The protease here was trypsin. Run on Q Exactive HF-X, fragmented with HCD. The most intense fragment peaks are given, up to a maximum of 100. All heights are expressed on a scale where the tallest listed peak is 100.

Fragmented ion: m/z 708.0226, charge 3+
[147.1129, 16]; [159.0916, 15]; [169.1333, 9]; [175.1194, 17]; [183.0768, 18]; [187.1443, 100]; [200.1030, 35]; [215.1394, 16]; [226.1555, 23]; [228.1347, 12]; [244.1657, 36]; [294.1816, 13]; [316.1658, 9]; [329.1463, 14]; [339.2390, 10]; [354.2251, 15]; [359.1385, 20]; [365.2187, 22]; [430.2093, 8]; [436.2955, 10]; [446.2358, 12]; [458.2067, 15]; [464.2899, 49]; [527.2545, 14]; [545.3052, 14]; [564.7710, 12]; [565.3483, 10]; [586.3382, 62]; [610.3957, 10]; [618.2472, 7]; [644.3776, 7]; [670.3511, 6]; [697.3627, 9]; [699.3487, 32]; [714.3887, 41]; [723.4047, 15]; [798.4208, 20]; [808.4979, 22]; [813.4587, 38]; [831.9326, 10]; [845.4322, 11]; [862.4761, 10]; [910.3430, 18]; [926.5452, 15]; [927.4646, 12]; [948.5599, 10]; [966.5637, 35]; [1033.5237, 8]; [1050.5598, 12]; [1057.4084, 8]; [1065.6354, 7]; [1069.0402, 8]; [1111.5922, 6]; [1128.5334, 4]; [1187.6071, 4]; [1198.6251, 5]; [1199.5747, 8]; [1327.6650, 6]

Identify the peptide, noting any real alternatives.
{"AQEASMYEFVSATPPVAVPK": "99%"}

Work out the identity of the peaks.
y1 at 147.11, b2-NH3 at 183.08, b2 at 200.10, y2-H2O at 226.16, y2 at 244.17, PPV internal at 294.18, b3 at 329.15, y7^2 at 354.23, PPVA internal at 365.22, PPVAV internal at 464.29, y6 at 610.40, b6 at 618.25, y8 at 808.50, b8 at 910.34, y10-H2O at 948.56, y10 at 966.56, b9 at 1057.41, y11 at 1065.64

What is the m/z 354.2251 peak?
It is y7^2 at m/z 354.2251: the last 7 residues (PPVAVPK), charge 2+.

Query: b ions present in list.
b2, b3, b6, b8 and b9.

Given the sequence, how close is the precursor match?
The theoretical value, m/z 708.0224, yields a relative error of +0.3 ppm.

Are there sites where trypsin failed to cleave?
No site was missed.